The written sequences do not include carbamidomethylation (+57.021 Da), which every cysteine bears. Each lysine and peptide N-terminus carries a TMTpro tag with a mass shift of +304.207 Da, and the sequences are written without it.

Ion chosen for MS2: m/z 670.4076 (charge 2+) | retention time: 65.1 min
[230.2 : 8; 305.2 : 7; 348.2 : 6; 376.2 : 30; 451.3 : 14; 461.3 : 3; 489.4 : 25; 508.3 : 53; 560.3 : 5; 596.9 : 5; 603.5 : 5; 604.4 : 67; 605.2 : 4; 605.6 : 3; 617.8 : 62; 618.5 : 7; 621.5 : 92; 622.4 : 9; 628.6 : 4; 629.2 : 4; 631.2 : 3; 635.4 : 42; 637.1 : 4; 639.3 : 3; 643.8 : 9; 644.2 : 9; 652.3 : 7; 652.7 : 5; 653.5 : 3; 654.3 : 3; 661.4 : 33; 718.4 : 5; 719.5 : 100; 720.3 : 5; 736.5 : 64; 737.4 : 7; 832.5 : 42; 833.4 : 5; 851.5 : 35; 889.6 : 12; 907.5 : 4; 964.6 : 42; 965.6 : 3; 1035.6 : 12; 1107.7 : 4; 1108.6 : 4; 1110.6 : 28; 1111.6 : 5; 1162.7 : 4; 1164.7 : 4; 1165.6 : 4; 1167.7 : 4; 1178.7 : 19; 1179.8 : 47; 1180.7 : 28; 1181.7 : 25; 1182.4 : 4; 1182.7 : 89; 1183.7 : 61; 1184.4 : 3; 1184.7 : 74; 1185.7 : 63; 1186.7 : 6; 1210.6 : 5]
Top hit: ALDDIGK (prob. 0.99)
Modified residues: only the fixed ones | Formula: C47[13C]14H104N10[15N]4O18 | Theoretical neutral mass: 1338.8004 Da | Error: +0.2 ppm | Share of listed intensity explained: 49% | Cleavages seen: 6 of 6 | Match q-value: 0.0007 | Species: Streptomyces formicae | Neutral mass: 1338.801 Da
Identified fragments:
719.5,b4
621.5,y3
604.4,b3
736.5,y4
508.3,y2
964.6,y6
832.5,b5
851.5,y5
661.4,precursor-H2O^2+
376.2,b1
489.4,b2
451.3,y1
889.6,b6
622.4,y3 isotope
737.4,y4 isotope
348.2,a1
718.4,y4-H2O
720.3,b4 isotope
603.5,y3-H2O
833.4,b5 isotope
605.2,b3 isotope
461.3,a2
965.6,y6 isotope

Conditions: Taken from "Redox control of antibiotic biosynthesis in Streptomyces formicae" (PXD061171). Sample origin: Streptomyces formicae. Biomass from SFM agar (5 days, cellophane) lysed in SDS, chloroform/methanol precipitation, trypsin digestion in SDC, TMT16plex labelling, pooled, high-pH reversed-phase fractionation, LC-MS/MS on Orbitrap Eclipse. Sample details: material: whole-cell biomass; medium: SFM agar; time: 5 days growth. The enzyme used for digestion was trypsin. Instrument and fragmentation method: Orbitrap Eclipse, CID. Fragment masses are of low resolution, good to about 0.5 m/z.